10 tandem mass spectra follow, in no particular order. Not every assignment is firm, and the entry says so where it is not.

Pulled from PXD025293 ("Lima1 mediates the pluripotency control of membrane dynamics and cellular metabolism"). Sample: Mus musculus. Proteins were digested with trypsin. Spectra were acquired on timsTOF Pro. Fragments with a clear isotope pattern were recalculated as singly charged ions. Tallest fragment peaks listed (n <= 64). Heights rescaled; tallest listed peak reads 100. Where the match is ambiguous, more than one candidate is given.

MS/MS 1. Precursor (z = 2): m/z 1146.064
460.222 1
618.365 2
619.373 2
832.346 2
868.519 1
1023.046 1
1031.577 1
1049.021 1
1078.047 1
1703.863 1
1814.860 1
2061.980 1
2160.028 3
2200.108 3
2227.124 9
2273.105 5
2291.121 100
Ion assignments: {"b4": 460.222, "y5": 618.365, "b8": 832.346, "y7": 868.519, "y8": 1031.577, "y17-NH3": 1814.860, "b20": 2160.028, "p": 2291.121}
Proposed peptide: M[+15.9949]VVNEGADGGQSVYHIHLHVL
Conf.: strong
Elemental formula: C100H155N29O31S
Share of listed intensity explained: 82%
Residues whose order the peaks leave open: M1-N4, E5-D8, G9-V13, H15-I16, H17-V20

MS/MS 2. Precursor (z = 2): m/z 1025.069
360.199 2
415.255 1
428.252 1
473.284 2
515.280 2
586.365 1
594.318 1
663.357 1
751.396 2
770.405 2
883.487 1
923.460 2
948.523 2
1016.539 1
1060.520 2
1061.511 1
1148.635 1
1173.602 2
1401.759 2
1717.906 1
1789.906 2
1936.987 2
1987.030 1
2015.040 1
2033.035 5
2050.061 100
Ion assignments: {"y3": 360.199, "b4": 415.255, "y4": 473.284, "y5": 586.365, "b9-H2O": 770.405, "b10-H2O": 883.487, "y8": 948.523, "y10": 1148.635, "y17-H2O": 1717.906}
Proposed peptide: VTITGSAASISLAQYLINAR
Conf.: strong
Elemental formula: C90H153N25O29
Share of listed intensity explained: 10%
Residues whose order the peaks leave open: V1-T4, G5-I10, S11-L12, A13-Y15, N18-R20

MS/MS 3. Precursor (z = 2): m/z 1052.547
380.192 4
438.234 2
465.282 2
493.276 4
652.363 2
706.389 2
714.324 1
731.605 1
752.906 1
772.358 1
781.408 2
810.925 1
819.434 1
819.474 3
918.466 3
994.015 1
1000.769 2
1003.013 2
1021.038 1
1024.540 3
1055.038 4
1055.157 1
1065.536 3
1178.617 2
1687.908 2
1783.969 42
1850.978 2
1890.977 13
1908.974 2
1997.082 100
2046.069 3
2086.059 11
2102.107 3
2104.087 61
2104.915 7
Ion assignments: {"y3": 438.234, "y5": 652.363, "b7": 714.324, "y13++": 752.906, "y6": 781.408, "y7": 918.466, "y17-H2O++": 994.015, "y17++": 1003.013, "y8": 1065.536, "y9": 1178.617, "y16": 1890.977, "p": 2104.087}
Proposed peptide: VNP[+15.9949]C[+57.0215]IGGVILFHETLYQK
Conf.: weak

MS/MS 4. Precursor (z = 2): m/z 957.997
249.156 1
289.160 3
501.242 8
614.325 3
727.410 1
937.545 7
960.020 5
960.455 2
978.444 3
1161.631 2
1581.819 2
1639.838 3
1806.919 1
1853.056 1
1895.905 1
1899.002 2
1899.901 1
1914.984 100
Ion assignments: {"a2": 249.156, "y2": 289.160, "y4": 501.242, "y5": 614.325, "y6": 727.410, "y8": 937.545, "b8": 978.444, "y10": 1161.631, "y13": 1581.819, "p": 1914.984}
Proposed peptide: YIGSFWSHPLLIPDNR
Conf.: strong
Elemental formula: C91H131N23O23
Share of listed intensity explained: 89%
Residues whose order the peaks leave open: Y1-G3, S4-W6, S7-H8, P9-L10, P13-D14, N15-R16

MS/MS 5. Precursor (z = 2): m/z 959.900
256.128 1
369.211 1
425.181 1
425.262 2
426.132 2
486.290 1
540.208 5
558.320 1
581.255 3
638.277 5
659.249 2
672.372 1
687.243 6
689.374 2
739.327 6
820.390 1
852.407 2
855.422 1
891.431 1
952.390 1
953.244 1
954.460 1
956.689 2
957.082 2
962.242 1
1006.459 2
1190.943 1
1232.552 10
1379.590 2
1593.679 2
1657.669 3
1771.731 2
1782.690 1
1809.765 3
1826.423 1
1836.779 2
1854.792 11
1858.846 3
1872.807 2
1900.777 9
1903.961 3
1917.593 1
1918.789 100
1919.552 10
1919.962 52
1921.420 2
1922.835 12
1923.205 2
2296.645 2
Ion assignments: {"b3": 425.181, "y3": 425.262, "b4": 540.208, "a5": 659.249, "b5": 687.243, "y5": 689.374, "y7": 891.431, "y8": 1006.459, "y10": 1232.552, "y11": 1379.590, "y13-CH4SO": 1593.679, "y13": 1657.669, "y14": 1771.731, "p": 1918.789}
Proposed peptide: FNYDM[+15.9949]PEDSDTYLHR
Conf.: strong
Elemental formula: C83H115N21O30S
Share of listed intensity explained: 48%
Residues whose order the peaks leave open: P6-E7, S9-D10, T11-Y12, L13-R15

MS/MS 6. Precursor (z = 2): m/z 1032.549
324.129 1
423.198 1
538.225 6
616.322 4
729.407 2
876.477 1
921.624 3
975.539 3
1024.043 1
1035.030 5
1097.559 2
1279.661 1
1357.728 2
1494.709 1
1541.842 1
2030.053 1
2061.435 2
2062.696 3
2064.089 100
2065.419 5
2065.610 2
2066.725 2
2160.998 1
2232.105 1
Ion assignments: {"b3": 324.129, "b4": 423.198, "b5": 538.225, "y5": 616.322, "y6": 729.407, "y7": 876.477, "y8": 975.539, "p-NH3++": 1024.043, "p": 2064.089}
Proposed peptide: AHDVDPIELVVFLPALC[+57.0215]R
Conf.: strong
Elemental formula: C94H150N24O26S
Share of listed intensity explained: 79%
Residues whose order the peaks leave open: A1-D3, P6-V10, P14-R18

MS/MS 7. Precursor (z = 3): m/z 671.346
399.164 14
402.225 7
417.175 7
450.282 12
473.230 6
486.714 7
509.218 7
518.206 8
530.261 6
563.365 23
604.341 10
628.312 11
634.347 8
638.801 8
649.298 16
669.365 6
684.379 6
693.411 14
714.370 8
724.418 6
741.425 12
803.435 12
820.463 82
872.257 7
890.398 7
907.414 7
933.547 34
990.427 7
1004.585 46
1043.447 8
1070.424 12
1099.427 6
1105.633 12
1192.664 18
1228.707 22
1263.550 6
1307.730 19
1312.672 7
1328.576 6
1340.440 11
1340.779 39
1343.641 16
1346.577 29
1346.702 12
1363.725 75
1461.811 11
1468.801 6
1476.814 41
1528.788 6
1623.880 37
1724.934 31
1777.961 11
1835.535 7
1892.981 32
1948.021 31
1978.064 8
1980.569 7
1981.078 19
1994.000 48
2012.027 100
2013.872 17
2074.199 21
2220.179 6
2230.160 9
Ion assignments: {"y6-NH3++": 402.225, "y3": 450.282, "b5-H2O": 518.206, "y4": 563.365, "b6": 649.298, "y6-NH3": 803.435, "y6": 820.463, "y7": 933.547, "b10-H2O": 990.427, "y8": 1004.585, "y9": 1105.633, "y10": 1192.664, "y12-NH3": 1346.702, "y12": 1363.725, "y13": 1476.814, "y14": 1623.880, "y16": 1777.961, "p": 2012.027}
Proposed peptide: M[+15.9949]SAT[-18.0106]FIGNSTAIQELFKR
Conf.: weak
Other candidates: M[+15.9949]S[-18.0106]ATFIGNSTAIQELFKR [weak]
Localization is not certain.

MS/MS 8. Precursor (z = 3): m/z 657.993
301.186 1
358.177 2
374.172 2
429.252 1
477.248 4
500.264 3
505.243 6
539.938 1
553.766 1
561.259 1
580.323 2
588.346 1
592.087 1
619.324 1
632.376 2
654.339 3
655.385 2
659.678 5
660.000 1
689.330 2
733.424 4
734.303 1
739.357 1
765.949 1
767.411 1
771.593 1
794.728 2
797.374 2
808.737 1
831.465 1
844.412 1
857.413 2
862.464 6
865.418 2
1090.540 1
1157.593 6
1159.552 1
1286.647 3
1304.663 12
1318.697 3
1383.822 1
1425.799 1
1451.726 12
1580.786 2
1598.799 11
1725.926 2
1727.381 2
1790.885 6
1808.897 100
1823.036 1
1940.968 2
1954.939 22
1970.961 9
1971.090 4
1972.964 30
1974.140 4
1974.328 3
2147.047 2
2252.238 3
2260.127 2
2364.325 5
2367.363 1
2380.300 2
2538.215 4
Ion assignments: {"y3": 301.186, "internal Q[-17.0265]VF": 358.177, "b3": 374.172, "y9++": 500.264, "internal Q[-17.0265]VFF": 505.243, "y6": 632.376, "y7": 733.424, "y8": 862.464, "y11": 1157.593, "y12-H2O": 1286.647, "y12": 1304.663, "y13": 1451.726, "y14-H2O": 1580.786, "y14": 1598.799, "y16-H2O": 1790.885, "y16": 1808.897}
Proposed peptide: YQ[-17.0265]VFFFGTHETAFLGPK
Conf.: moderate

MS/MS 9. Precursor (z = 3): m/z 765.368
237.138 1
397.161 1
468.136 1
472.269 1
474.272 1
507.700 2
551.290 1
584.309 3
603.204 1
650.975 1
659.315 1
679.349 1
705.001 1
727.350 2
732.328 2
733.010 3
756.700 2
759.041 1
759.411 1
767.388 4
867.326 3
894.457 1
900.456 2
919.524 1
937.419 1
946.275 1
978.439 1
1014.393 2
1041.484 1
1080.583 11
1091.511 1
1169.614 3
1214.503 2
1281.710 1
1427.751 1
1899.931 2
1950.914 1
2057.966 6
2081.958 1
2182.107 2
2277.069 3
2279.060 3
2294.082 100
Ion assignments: {"b2": 237.138, "b3": 397.161, "y4": 472.269, "b7++": 507.700, "y11++": 584.309, "b6": 867.326, "b7": 1014.393, "y10": 1080.583, "b9": 1214.503, "y13": 1427.751, "b16": 1950.914, "y17": 2057.966, "p": 2294.082}
Proposed peptide: VHC[+57.0215]C[+57.0215]FYFISPFGHGLKPLD
Conf.: strong
Elemental formula: C108H152N26O26S2
Share of listed intensity explained: 73%
Residues whose order the peaks leave open: V1-H2, C4-Y6, P10-L15, P17-D19

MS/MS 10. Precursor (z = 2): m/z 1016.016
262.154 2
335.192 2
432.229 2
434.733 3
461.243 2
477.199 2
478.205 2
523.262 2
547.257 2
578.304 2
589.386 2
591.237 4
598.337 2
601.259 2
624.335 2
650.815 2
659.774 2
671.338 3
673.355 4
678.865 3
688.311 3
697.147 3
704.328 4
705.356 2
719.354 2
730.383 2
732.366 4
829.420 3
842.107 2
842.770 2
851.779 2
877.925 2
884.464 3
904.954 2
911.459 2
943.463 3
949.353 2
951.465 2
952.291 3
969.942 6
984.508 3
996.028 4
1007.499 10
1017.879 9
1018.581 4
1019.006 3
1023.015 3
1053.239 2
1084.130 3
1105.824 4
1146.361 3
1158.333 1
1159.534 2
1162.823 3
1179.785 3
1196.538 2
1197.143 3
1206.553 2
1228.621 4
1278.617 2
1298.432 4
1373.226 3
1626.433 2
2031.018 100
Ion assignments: {"b6": 704.328, "y6": 732.366, "y7": 829.420, "y8": 943.463, "p-NH3++": 1007.499, "y11": 1228.621, "p": 2031.018}
Proposed peptide: NESLM[+15.9949]LVTALNPHIGYDK
Conf.: moderate